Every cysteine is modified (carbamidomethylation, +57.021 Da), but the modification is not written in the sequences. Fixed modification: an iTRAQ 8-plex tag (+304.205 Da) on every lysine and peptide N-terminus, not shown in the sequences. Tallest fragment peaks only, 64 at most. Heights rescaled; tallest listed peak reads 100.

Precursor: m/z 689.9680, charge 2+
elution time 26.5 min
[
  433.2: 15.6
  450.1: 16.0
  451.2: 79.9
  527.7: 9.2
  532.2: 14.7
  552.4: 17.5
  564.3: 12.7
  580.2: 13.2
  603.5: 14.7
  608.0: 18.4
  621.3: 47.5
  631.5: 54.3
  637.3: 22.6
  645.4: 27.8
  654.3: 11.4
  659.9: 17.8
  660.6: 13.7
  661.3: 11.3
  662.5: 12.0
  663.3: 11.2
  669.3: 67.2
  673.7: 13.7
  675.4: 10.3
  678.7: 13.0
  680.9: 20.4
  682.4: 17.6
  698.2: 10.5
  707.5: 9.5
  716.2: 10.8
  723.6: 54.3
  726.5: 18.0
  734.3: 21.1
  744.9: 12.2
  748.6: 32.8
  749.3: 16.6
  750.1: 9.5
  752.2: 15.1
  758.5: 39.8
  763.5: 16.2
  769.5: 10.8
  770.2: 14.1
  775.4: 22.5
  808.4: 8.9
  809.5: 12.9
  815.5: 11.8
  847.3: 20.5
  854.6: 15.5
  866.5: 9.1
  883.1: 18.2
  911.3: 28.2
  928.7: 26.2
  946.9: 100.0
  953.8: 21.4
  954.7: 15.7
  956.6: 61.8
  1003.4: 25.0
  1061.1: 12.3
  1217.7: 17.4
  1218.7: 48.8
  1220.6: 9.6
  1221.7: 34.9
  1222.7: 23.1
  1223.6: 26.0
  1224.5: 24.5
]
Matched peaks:
- b1, 433.2
- y1, 451.2
- b2, 532.2
- y2, 564.3
- y3, 621.3
- b3, 645.4
- p-18^2, 680.9
- y4, 734.3
- b4, 758.5
- b5, 815.5
- y5, 847.3
- y6, 946.9
Candidates, best first:
1) QVLLGLK, 0.50
2) QVLLGIK, 0.50
Precursor neutral mass: 1377.921 Da

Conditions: The specimen is from Saccharomyces cerevisiae. Peptides were produced with trypsin as the protease. The method of fragmentation was CID. Low-resolution MS/MS; allow 0.5 m/z on fragment masses.